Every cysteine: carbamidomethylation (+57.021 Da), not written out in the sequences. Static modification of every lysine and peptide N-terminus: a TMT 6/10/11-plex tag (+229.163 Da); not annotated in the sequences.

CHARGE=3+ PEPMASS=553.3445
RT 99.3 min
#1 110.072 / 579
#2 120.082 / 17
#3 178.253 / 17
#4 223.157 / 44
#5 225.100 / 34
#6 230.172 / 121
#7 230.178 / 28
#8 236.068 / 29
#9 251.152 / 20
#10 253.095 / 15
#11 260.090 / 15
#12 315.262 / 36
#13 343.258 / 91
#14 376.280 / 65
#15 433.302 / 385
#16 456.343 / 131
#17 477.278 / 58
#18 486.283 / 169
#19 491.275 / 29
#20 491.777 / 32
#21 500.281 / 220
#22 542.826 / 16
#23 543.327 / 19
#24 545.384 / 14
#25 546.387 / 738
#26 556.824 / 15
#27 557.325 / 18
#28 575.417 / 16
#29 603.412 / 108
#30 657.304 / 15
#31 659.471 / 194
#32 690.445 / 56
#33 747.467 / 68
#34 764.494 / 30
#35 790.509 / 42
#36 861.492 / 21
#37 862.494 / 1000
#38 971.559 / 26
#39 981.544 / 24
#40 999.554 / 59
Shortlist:
1) ILFSGDHILGK (confident, 99%)
PTMs: only the fixed ones; Elemental formula: C72[13C]8H130N16[15N]2O19; Precursor error: +8.9 ppm; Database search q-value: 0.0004; Protein match: Beta-lactamase domain protein (Dhaf_4704, B8FXU8); Organism: Desulfitobacterium hafniense
Fragment matches:
#1 110.072 / 579 <imm H>
#2 120.082 / 17 <imm F>
#3 178.253 / 17 <n/a>
#4 223.157 / 44 <internal-HI-CO>
#5 225.100 / 34 <internal-DH-CO>
#6 230.172 / 121 <intact tag>
#7 230.178 / 28 <n/a>
#8 236.068 / 29 <n/a>
#9 251.152 / 20 <internal-HI>
#10 253.095 / 15 <internal-DH>
#11 260.090 / 15 <internal-SGD>
#12 315.262 / 36 <a1>
#13 343.258 / 91 <b1>
#14 376.280 / 65 <y1>
#15 433.302 / 385 <y2>
#16 456.343 / 131 <b2>
#17 477.278 / 58 <n/a>
#18 486.283 / 169 <n/a>
#19 491.275 / 29 <b7-H2O²⁺>
#20 491.777 / 32 <b7-H2O²⁺ 13C>
#21 500.281 / 220 <b7²⁺>
#22 542.826 / 16 <n/a>
#23 543.327 / 19 <n/a>
#24 545.384 / 14 <n/a>
#25 546.387 / 738 <y3>
#26 556.824 / 15 <b8²⁺>
#27 557.325 / 18 <b8²⁺ 13C>
#28 575.417 / 16 <a3>
#29 603.412 / 108 <b3>
#30 657.304 / 15 <n/a>
#31 659.471 / 194 <y4>
#32 690.445 / 56 <b4>
#33 747.467 / 68 <b5>
#34 764.494 / 30 <n/a>
#35 790.509 / 42 <n/a>
#36 861.492 / 21 <n/a>
#37 862.494 / 1000 <b6>
#38 971.559 / 26 <a7>
#39 981.544 / 24 <b7-H2O>
#40 999.554 / 59 <b7>

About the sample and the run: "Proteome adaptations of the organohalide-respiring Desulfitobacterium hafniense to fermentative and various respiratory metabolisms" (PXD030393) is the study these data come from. The sample comes from Desulfitobacterium hafniense DCB-2. The digest was prepared with trypsin. Acquisition: HCD on Orbitrap Fusion Lumos.